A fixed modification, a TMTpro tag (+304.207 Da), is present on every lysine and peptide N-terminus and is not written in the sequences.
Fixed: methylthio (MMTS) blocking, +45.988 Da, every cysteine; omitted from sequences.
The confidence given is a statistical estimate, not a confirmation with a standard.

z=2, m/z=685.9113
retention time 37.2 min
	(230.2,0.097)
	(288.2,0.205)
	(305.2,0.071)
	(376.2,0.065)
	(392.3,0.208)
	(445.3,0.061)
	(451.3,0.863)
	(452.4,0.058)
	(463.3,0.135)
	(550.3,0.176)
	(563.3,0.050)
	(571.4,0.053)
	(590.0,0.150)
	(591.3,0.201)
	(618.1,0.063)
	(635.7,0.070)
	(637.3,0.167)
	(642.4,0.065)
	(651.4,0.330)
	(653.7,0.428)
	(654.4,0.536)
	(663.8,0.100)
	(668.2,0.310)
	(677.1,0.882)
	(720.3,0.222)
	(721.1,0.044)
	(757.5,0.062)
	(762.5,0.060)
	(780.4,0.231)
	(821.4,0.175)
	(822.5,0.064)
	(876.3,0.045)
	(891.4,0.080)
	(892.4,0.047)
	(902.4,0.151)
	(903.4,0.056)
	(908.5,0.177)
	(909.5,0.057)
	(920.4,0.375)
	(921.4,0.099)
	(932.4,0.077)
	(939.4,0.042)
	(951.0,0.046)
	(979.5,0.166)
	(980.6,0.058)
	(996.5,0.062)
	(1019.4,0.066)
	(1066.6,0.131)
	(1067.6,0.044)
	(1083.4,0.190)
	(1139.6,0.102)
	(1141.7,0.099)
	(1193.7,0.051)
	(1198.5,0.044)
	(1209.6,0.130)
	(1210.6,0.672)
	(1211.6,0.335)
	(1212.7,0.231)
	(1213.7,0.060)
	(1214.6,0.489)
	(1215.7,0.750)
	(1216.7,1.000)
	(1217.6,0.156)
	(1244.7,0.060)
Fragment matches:
  451.3 y1 +K
  550.3 y2 +V
  651.4 y3 +T
  780.4 y4 +E
  908.5 y5 +Q
  979.5 y6 +A
  392.3 b1 +S
  463.3 b2 +A
  591.3 b3 +Q
  720.3 b4 +E
  821.4 b5 +T
  920.4 b6 +V
  762.5 y4-H2O
  891.4 y5-NH3
  445.3 b2-H2O
  902.4 b6-H2O
  563.3 a3
  677.1 p-H2O^2
  452.4 y1+i
  822.5 b5+i
  892.4 y5-NH3+i
  909.5 y5+i
  921.4 b6+i
  980.6 y6+i
Top candidate: SAQETVK 99%
Modifications: only the fixed ones
Chemical formula: C47[13C]14H105N11[15N]4O19
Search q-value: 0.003
Observed mass: 1369.808 Da
Order not shown by the fragments: none

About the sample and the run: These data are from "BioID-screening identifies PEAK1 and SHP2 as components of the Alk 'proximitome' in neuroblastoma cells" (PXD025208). The sample material stems from Homo sapiens. The sample: strain: neuroblastoma cell line expressing inducible ALK-BirA*; material: cells; extract: streptavidin pull-down of biotinylated proteins. enzyme=trypsin. The fragmentation method was CID, and the measurements were made on Orbitrap Fusion Lumos. Fragment tolerance: 0.5 m/z.